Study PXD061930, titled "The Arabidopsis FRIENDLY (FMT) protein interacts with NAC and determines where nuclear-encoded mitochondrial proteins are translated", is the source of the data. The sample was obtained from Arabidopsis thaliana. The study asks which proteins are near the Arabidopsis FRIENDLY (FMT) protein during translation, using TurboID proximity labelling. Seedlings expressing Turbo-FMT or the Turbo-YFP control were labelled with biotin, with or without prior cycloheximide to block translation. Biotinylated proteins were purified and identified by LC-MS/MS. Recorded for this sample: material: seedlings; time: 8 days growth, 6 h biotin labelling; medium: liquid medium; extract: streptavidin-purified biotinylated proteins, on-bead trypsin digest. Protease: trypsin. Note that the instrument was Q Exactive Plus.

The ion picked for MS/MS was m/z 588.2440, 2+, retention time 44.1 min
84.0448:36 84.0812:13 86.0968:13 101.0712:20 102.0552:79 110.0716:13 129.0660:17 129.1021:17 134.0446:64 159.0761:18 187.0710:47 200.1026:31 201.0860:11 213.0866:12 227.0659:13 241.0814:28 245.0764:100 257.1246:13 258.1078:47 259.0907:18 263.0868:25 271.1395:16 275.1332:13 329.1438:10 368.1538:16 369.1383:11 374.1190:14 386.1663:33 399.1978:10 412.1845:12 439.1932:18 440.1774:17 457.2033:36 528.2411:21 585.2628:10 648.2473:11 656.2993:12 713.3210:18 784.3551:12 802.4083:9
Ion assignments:
immonium E-H2O 84.0448
immonium Q 101.0712
immonium E 102.0552
internal-AG 129.0660
y1 134.0446
a2 159.0761
b2 187.0710
internal-AQ 200.1026
internal-AE 201.0860
internal-EE-H2O 241.0814
y2-H2O 245.0764
internal-AGAG 257.1246
b3 258.1078
internal-EE 259.0907
y2 263.0868
internal-AAQ 271.1395
internal-AGAE 329.1438
b4-H2O 368.1538
b4-NH3 369.1383
y3-H2O 374.1190
b4 386.1663
b5-H2O 439.1932
b5-NH3 440.1774
b5 457.2033
b6 528.2411
b7 585.2628
y7 648.2473
b8 656.2993
b9 713.3210
b10 784.3551
Assignment: DAAQAAGAGAEED (secure, 99%)
Elemental formula: C45H70N14O23
Monoisotopic mass: 1174.4738 Da
Intensity explained: 87%
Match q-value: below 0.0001
Organism: Arabidopsis thaliana